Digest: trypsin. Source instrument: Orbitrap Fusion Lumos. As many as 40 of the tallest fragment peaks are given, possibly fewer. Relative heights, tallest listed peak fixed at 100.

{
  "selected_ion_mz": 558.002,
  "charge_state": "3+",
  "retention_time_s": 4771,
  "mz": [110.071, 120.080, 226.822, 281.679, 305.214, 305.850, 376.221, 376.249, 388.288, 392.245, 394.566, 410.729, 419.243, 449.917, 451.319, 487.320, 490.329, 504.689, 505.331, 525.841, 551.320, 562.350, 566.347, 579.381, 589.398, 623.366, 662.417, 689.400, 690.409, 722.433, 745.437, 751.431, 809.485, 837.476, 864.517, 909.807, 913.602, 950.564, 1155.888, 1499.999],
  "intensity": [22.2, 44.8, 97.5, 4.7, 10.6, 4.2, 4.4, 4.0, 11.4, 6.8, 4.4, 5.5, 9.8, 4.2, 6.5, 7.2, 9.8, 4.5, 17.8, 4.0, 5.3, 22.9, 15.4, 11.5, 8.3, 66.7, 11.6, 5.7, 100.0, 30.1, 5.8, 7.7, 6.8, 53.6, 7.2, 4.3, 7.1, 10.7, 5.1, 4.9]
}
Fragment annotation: 566.347 y(2) +K(tmtpro)D, 623.366 y(3) +G, 722.433 y(4) +V, 392.245 b(1) +(tmtpro)-S, 505.331 b(2) +I, 562.350 b(3) +G, 690.409 b(4) +Q, 837.476 b(5) +F, 950.564 b(6) +L, 487.320 b(2)-H2O, 662.417 a(4), 809.485 a(5), 490.329 internal-GK(tmtpro), 589.398 internal-VGK(tmtpro), 120.080 imm F, 305.214 intact tag
What it could be:
  (tmtpro)-SIGQFLVGK(tmtpro)D | 0.99
Explained intensity: 63%
Protein match: Uncharacterized protein (Bd1956, Q6MLQ1)
Location: 6-15
Precursor neutral mass: 1670.984 Da
Order not shown by the fragments: K9-D10